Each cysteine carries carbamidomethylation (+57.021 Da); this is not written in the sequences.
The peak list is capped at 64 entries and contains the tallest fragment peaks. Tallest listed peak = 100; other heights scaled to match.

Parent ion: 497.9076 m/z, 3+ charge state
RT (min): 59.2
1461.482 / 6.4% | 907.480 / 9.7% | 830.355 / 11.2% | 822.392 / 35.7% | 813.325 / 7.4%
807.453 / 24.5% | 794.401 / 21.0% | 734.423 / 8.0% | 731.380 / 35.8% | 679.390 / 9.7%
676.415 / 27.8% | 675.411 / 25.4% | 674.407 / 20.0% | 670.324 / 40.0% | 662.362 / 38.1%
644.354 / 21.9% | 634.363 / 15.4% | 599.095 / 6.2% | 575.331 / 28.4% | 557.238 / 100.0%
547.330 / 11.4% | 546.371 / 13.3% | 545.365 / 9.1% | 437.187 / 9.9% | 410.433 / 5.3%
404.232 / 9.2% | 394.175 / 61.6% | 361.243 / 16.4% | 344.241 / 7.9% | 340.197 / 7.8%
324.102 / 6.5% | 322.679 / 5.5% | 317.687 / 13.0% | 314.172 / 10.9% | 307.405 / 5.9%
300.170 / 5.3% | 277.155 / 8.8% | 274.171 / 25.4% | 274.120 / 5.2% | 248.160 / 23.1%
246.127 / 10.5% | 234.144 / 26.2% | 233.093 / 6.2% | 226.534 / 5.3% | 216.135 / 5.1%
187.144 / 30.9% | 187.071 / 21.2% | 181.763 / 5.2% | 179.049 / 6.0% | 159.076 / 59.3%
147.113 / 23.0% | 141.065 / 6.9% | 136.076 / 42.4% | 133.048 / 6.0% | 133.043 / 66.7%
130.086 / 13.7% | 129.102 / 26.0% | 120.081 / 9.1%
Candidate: TIRGFSCLYCSK, probability 99%
Modifications: only the fixed ones
Mass error: -0.0 ppm
Matched intensity: 60%
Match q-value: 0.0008
From protein: Gastrula zinc finger protein xFG20-1-like isoform X2 (LOC113505463, A0A7E5WUL1)
Residues: 210-221
Order not fixed by the main ion series: T1-F5
Explained peaks:
1461.482 / 6.4% none | 907.480 / 9.7% none | 830.355 / 11.2% y6 | 822.392 / 35.7% b7 | 813.325 / 7.4% y6-NH3
807.453 / 24.5% none | 794.401 / 21.0% a7 | 734.423 / 8.0% none | 731.380 / 35.8% none | 679.390 / 9.7% none
676.415 / 27.8% none | 675.411 / 25.4% none | 674.407 / 20.0% none | 670.324 / 40.0% y5 | 662.362 / 38.1% b6
644.354 / 21.9% b6-H2O | 634.363 / 15.4% a6 | 599.095 / 6.2% none | 575.331 / 28.4% b5 | 557.238 / 100.0% y4
547.330 / 11.4% none | 546.371 / 13.3% none | 545.365 / 9.1% none | 437.187 / 9.9% CLY internal | 410.433 / 5.3% none
404.232 / 9.2% none | 394.175 / 61.6% y3 | 361.243 / 16.4% none | 344.241 / 7.9% none | 340.197 / 7.8% none
324.102 / 6.5% YC internal | 322.679 / 5.5% b6-H2O 2+ | 317.687 / 13.0% none | 314.172 / 10.9% none | 307.405 / 5.9% none
300.170 / 5.3% none | 277.155 / 8.8% LY internal | 274.171 / 25.4% none | 274.120 / 5.2% CL internal | 248.160 / 23.1% none
246.127 / 10.5% CL-CO internal | 234.144 / 26.2% y2 | 233.093 / 6.2% none | 226.534 / 5.3% none | 216.135 / 5.1% y2-H2O
187.144 / 30.9% a2 | 187.071 / 21.2% none | 181.763 / 5.2% none | 179.049 / 6.0% none | 159.076 / 59.3% none
147.113 / 23.0% y1 | 141.065 / 6.9% none | 136.076 / 42.4% immonium Y | 133.048 / 6.0% none | 133.043 / 66.7% immonium C(cam)
130.086 / 13.7% y1-NH3 | 129.102 / 26.0% y1-H2O | 120.081 / 9.1% immonium F

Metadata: The sample comes from Trichoplusia ni. Sample details: strain: High Five cells; material: purified recombinant human UBR4/KCMF1/CALM1 complex with copurified insect proteins; extract: HisTrap affinity and size-exclusion purification. Protease for the digest: trypsin. The peptide ions were fragmented by HCD; the mass spectrometer was Orbitrap Exploris 480.